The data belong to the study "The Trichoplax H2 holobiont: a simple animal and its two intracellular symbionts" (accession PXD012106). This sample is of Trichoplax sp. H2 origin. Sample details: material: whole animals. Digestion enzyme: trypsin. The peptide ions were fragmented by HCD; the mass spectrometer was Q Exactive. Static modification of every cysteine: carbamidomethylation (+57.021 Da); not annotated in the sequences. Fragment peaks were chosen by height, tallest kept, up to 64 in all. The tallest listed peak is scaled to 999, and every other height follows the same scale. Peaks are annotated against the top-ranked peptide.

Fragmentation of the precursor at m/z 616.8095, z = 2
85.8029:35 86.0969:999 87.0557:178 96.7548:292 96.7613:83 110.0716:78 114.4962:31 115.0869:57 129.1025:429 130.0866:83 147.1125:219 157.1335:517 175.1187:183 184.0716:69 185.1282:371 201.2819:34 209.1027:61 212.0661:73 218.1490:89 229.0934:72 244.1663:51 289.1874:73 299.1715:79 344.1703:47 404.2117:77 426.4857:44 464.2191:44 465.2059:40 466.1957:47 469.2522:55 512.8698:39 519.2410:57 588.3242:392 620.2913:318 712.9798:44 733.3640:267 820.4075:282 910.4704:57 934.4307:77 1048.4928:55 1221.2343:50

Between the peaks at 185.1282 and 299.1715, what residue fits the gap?
The gap is 114.0433, which matches asparagine (N), residue mass 114.0429.

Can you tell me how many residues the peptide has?
Residue count: 12.

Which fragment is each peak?
y(1) +K at 147.1125 | y(2) +A at 218.1490 | y(3) +A at 289.1874 | y(4) +D at 404.2117 | y(5) +D at 519.2410 | y(6) +T at 620.2913 | y(7) +L at 733.3640 | y(8) +S at 820.4075 | y(9) +N at 934.4307 | y(10) +N at 1048.4928 | b(2) +LA at 185.1282 | b(3) +N at 299.1715 | y(1)-H2O at 129.1025 | y(1)-NH3 at 130.0866 | a(2) at 157.1335 | internal NN at 229.0934 | imm(L/I) at 86.0969 | imm(N) at 87.0557

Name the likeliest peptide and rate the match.
LANNSLTDDAAK - almost certain, 99%

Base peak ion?
m/z 86.0969 corresponds to imm(L/I), i.e. the immonium ion of leucine or isoleucine.